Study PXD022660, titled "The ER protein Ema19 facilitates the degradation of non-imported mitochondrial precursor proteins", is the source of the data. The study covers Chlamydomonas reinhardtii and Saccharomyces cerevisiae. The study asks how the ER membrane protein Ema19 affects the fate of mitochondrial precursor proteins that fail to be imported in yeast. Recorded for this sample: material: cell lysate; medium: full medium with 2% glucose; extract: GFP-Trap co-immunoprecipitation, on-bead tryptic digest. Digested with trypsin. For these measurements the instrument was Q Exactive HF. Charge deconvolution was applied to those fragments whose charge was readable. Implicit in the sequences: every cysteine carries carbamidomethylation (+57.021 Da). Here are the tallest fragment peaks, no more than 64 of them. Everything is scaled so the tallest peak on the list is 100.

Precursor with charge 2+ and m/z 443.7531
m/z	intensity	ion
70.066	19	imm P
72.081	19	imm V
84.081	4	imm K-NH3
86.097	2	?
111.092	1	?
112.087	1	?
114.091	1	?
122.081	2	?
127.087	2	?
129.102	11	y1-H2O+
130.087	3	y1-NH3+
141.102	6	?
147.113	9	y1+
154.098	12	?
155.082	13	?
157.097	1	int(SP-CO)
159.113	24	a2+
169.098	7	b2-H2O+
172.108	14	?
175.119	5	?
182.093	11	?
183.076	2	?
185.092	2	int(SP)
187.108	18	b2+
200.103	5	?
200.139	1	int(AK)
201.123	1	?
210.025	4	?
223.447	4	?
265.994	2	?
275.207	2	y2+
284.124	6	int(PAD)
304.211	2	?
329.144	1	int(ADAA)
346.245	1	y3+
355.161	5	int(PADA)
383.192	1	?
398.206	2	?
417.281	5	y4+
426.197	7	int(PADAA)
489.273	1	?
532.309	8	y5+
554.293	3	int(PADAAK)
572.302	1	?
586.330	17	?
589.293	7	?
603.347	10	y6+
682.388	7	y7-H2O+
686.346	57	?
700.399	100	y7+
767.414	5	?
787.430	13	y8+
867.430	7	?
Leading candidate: VSPADAAKK
Certainty: 99%
Formula: C38H67N11O13
Intensity explained: 60%
Cleavages seen: 8 of 8
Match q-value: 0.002
Protein match: Small ribosomal subunit protein eS26A (RPS26A, P39938)
Protein's organism: Saccharomyces cerevisiae
Precursor neutral mass: 885.492 Da